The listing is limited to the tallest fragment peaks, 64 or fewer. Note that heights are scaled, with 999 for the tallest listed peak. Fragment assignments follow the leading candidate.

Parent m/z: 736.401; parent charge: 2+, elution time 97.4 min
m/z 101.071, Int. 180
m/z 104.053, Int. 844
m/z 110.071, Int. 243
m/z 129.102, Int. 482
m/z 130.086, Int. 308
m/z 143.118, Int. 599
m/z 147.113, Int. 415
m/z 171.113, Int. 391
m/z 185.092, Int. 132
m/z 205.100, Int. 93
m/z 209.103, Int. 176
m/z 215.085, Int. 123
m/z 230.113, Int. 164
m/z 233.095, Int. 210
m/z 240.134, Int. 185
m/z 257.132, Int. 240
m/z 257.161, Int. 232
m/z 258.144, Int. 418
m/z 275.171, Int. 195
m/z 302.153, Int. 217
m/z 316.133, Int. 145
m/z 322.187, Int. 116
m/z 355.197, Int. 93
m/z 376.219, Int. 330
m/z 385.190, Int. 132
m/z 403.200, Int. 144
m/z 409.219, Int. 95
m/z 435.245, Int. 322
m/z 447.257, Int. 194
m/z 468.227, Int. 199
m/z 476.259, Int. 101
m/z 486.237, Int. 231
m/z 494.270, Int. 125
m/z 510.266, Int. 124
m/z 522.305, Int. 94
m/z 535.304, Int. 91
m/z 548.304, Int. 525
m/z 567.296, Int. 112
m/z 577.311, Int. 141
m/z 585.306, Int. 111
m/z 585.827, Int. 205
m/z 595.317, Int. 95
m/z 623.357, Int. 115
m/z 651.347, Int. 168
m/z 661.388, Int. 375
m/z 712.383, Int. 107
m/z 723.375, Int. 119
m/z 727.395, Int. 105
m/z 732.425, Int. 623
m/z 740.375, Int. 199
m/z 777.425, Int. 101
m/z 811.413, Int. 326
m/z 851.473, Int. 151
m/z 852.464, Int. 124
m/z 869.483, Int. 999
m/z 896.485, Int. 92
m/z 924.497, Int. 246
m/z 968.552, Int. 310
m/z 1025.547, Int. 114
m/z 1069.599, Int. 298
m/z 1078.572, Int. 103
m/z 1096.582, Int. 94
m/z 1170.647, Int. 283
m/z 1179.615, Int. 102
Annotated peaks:
m/z 101.071: immonium Q
m/z 104.053: immonium M
m/z 110.071: immonium H
m/z 129.102: y1-H2O+
m/z 130.086: y1-NH3+
m/z 143.118: a2+
m/z 147.113: y1+
m/z 171.113: b2+
m/z 205.100: int(MT-CO)
m/z 209.103: int(HA)
m/z 215.085: int(MT-H2O)
m/z 230.113: int(TQ)
m/z 233.095: int(MT)
m/z 257.161: y2-H2O+
m/z 258.144: y2-NH3+
m/z 275.171: y2+
m/z 302.153: b3+
m/z 322.187: int(HAI)
m/z 376.219: y3+
m/z 385.190: b4-H2O+
m/z 403.200: b4+
m/z 409.219: int(TVHA)
m/z 435.245: y8++
m/z 447.257: y4+
m/z 486.237: b5-H2O+
m/z 535.304: y10++
m/z 548.304: y5+
m/z 577.311: y11-NH3++
m/z 585.306: b6-H2O+
m/z 585.827: y11++
m/z 651.347: y12++
m/z 661.388: y6+
m/z 712.383: a7+
m/z 727.395: p-H2O++
m/z 732.425: y7+
m/z 740.375: b7+
m/z 811.413: b8+
m/z 851.473: y8-H2O+
m/z 852.464: y8-NH3+
m/z 869.483: y8+
m/z 924.497: b9+
m/z 968.552: y9+
m/z 1025.547: b10+
m/z 1069.599: y10+
m/z 1078.572: b11-H2O+
m/z 1096.582: b11+
m/z 1170.647: y11+
m/z 1179.615: b12-H2O+
Candidates:
1) GLMTTVHAITATQK, probability 0.99
Formula: C63H110N18O20S; Theoretical neutral mass: 1470.7864 Da; Backbone bonds with an ion: 12 of 13; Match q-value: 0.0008; Protein's organism: Homo sapiens; Precursor neutral mass: 1470.787 Da; Order not fixed by the main ion series: G1-L2

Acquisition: Sample from Homo sapiens. The sample: strain: VCaP; material: prostate cancer cell line. Proteins were cut into peptides with trypsin. How were the spectra acquired? On Q Exactive Plus, using HCD.